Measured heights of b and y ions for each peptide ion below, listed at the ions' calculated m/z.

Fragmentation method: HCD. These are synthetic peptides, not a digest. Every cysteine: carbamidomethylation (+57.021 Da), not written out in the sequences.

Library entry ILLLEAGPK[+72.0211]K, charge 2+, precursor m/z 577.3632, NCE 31
147.1128 29 y1
227.1754 100 b2
340.2595 26 b3
347.2289 4 y2
407.7371 6 y7^2
444.2816 21 y3
453.3435 2 b4
501.3031 26 y4
572.3402 37 y5
582.3861 1 b5
653.4232 1 b6
701.3828 34 y6
807.4974 1 b8
814.4669 41 y7
927.5510 63 y8
1040.6350 8 y9

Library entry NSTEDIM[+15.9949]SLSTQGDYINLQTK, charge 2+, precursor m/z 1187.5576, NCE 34
147.1128 50 y1
202.0822 54 b2
248.1605 71 y2
547.1995 76 b5
603.3461 100 y5
716.4301 62 y6
879.4935 65 y7
994.5204 63 y8
1179.6005 62 y10
1367.6802 66 y12

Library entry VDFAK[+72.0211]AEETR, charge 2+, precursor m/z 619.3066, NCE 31
175.1190 29 y1
215.1026 33 b2
276.1666 29 y2
303.1481 1 y5^2
362.1711 27 b3
403.2061 14 y6^2
405.2092 17 y3
417.2056 1 b7^2
433.2082 9 b4
438.7247 6 y7^2
512.2589 17 y8^2
532.2507 1 b9^2
534.2518 33 y4
605.2889 100 y5
633.3243 1 b5
704.3614 12 b6
805.4050 69 y6
833.4039 1 b7
876.4421 64 y7
1023.5106 35 y8
1138.5375 21 y9